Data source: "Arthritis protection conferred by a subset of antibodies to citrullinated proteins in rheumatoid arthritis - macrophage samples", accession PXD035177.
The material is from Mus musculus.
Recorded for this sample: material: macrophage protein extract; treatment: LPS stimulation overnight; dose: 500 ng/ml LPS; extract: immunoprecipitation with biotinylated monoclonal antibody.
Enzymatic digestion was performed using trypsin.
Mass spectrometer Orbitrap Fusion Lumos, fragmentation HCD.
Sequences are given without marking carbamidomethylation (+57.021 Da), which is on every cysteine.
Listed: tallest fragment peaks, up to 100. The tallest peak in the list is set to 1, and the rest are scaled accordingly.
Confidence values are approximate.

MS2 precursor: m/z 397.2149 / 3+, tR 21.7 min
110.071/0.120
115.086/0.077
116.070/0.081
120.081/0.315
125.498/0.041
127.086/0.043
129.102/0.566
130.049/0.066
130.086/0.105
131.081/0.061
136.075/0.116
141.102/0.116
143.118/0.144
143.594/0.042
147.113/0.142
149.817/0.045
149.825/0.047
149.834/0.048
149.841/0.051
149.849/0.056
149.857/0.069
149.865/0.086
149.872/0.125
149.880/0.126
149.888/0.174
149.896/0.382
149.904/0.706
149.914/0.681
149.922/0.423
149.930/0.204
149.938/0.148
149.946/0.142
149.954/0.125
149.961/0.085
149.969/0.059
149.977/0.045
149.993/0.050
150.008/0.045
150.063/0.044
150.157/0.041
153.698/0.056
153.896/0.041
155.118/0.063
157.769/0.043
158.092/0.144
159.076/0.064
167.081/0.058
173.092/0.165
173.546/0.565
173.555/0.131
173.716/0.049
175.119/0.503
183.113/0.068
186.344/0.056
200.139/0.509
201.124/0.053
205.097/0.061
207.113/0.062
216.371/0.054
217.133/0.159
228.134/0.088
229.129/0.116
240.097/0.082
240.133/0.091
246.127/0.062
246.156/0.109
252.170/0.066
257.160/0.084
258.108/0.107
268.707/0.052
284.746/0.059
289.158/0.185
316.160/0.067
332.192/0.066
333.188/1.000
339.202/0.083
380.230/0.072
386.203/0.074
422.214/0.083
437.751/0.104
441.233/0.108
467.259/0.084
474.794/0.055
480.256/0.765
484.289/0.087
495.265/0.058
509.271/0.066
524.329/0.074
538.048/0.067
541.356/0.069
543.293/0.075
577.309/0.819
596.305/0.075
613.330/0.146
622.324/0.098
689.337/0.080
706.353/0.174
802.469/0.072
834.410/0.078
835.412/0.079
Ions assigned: 175.119 -> y1 +R, 246.156 -> y2 +A, 333.188 -> y3 +S, 480.256 -> y4 +F, 577.309 -> y5 +P, 289.158 -> y5++, 706.353 -> y6 +E, 834.410 -> y7 +Q, 228.134 -> b2 +NI, 484.289 -> b4 +KQ, 613.330 -> b5 +E, 158.092 -> y1-NH3, 229.129 -> y2-NH3, 316.160 -> y3-NH3, 339.202 -> b3-NH3, 467.259 -> b4-NH3, 596.305 -> b5-NH3, 200.139 -> a2, 386.203 -> int(KQE), 120.081 -> immonium F, 835.412 -> y7 isotope
Top candidate: NIKQEPFSAR
Probability correct: 0.99
PTMs: none; Molecular formula: C52H84N16O16; Calculated mass: 1188.6251 Da; Intensity explained: 37%; Bond coverage: 8 of 9; Protein's organism: Mus musculus; Neutral mass: 1188.623 Da